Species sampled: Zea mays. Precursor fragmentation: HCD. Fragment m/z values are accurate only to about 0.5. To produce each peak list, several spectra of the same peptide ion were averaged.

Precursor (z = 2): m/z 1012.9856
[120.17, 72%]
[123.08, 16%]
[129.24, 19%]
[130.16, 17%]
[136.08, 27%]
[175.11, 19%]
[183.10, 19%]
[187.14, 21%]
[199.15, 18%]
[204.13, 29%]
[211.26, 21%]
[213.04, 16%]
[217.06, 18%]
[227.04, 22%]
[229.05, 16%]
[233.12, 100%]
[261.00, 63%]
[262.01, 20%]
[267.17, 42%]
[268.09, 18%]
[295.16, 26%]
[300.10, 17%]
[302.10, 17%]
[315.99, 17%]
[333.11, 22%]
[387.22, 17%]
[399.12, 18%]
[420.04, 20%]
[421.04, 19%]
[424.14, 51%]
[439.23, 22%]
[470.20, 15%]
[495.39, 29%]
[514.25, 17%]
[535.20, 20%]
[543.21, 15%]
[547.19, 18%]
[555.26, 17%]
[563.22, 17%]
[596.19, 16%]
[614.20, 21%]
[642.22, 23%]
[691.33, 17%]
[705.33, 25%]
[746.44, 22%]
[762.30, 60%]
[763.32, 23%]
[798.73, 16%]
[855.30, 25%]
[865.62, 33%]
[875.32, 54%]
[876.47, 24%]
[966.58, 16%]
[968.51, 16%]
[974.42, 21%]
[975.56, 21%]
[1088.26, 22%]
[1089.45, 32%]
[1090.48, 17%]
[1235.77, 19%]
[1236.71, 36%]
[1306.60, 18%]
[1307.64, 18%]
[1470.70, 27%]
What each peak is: 204.13 -> y2+, 333.11 -> y3+, 535.20 -> y5+, 705.33 -> y7+, 762.30 -> y8+, 875.32 -> y9+, 974.42 -> y10+, 1089.45 -> y11+, 1236.71 -> y12+, 1307.64 -> y13+, 1470.70 -> y14+, 295.16 -> b2+, 555.26 -> b4+, 187.14 -> y2-NH3+, 267.17 -> a2+, 136.08 -> imm(Y), 763.32 -> y8+ M+1, 876.47 -> y9+ M+1, 1090.48 -> y11+ M+1
Interpretation: FFPYYAFN(+0.98)VLGGLDSEGK
Assignment confidence: 99%
Next best: none in contention
Modifications: deamidation on N8
Theoretical neutral mass: 2023.9567 Da
Order not shown by the fragments: P3-Y4, G12-L13, D14-S15, G17-K18